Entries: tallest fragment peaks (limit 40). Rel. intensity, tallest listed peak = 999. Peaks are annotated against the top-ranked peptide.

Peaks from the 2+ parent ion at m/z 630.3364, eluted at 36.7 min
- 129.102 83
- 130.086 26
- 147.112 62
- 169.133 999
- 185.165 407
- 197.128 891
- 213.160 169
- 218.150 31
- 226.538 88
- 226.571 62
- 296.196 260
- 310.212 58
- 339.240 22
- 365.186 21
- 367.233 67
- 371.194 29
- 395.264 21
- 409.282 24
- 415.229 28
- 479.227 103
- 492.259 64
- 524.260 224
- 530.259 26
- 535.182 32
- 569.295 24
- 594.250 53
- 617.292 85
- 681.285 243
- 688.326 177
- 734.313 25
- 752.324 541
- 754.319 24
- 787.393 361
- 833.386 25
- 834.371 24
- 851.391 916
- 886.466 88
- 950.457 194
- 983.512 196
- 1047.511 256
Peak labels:
169.133: int. PV-28
851.391: y8
197.128: int. PV
752.324: y7
185.165: a2
787.393: y8-64
296.196: int. PVV
1047.511: y10
681.285: y6
524.260: y10(2+)
983.512: y10-64
950.457: y9
688.326: y7-64
213.160: b2
479.227: y4
886.466: y9-64
617.292: y6-64
129.102: y1-18
367.233: int. PVVA
492.259: y10-64(2+)
147.112: y1
310.212: b3
594.250: y5
218.150: y2
415.229: y4-64
530.259: y5-64
130.086: y1-17
734.313: y7-18
833.386: y8-18
409.282: b4
569.295: int. PVVASD
834.371: y8-17
365.186: y3
Proposed peptide: VLPVVASDNM(+15.99)AK
Probability correct: 99%
Alternatives: none in contention
PTMs: oxidation on M10; Chemical formula: C54H94N14O18S; Calculated mass: 1258.6591 Da; Error: -0.7 ppm; Intensity explained: 96%; Protein match: Enoyl-(Acyl-carrier-protein) reductase II (Ferpe_0889, H9UBV8); Protein's organism: Fervidobacterium pennivorans; Residues whose order the peaks leave open: V1-L2

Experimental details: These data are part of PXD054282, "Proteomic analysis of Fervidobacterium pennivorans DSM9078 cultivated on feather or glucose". This one is from Fervidobacterium pennivorans DSM 9078. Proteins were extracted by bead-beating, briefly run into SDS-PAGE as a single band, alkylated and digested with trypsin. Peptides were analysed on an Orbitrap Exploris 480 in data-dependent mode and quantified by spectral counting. Recorded for this sample: strain: DSM 9078; genome: CP003260. The proteins had been digested by trypsin. The spectra were recorded on Orbitrap Exploris 480.